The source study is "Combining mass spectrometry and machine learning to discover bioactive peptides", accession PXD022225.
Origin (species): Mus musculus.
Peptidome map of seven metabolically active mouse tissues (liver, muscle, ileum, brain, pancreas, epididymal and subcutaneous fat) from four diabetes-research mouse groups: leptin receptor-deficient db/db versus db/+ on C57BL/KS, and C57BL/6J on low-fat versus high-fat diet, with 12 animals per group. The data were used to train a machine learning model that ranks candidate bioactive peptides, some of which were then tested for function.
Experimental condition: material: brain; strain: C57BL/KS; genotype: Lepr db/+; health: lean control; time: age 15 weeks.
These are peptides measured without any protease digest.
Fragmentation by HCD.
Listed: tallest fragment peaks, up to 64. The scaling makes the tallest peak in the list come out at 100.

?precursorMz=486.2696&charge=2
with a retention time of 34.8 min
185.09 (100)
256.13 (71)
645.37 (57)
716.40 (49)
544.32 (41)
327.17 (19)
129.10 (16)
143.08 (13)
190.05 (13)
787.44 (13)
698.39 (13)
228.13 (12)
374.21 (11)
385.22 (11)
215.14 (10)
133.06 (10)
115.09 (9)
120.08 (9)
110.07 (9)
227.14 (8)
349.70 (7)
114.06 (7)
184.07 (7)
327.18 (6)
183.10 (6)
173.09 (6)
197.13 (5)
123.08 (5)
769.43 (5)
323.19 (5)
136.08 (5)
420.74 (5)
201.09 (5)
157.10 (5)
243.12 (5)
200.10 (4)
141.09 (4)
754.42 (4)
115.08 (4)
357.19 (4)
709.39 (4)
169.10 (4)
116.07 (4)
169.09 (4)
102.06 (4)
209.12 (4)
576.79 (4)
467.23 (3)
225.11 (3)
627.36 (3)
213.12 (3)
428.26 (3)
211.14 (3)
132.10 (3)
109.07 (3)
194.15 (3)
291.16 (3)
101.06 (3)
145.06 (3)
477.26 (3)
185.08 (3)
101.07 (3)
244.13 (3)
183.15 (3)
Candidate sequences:
* [Acetyl]-AAAATGLRQA (firm, 99%)
Formula: C40H70N14O14 | Monoisotopic mass: 970.5196 Da | Matched intensity: 73% | Backbone bonds with an ion: 7 of 9 | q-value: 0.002 | Protein: NADH dehydrogenase [ubiquinone] 1 alpha subcomplex subunit 6 (Ndufa6, Q9CQZ5) | Position in protein: 2-11 | Measured neutral mass: 970.525 Da
Fragment annotation: 374.21 -> y3, 544.32 -> y5, 645.37 -> y6, 323.19 -> y6²⁺, 716.40 -> y7, 787.44 -> y8, 114.06 -> b1, 185.09 -> b2, 256.13 -> b3, 327.17 -> b4, 754.42 -> b8, 200.10 -> y2-H2O, 201.09 -> y2-NH3, 357.19 -> y3-NH3, 627.36 -> y6-H2O, 698.39 -> y7-H2O, 349.70 -> y7-H2O²⁺, 769.43 -> y8-H2O, 385.22 -> y8-H2O²⁺, 420.74 -> y9-H2O²⁺, 467.23 -> b6-H2O, 157.10 -> a2, 228.13 -> a3, 477.26 -> parent-H2O²⁺, 115.09 -> int(AA-CO), 143.08 -> int(AA), 173.09 -> int(AT), 244.13 -> int(AAT), 428.26 -> int(TGLR), 101.07 -> imm Q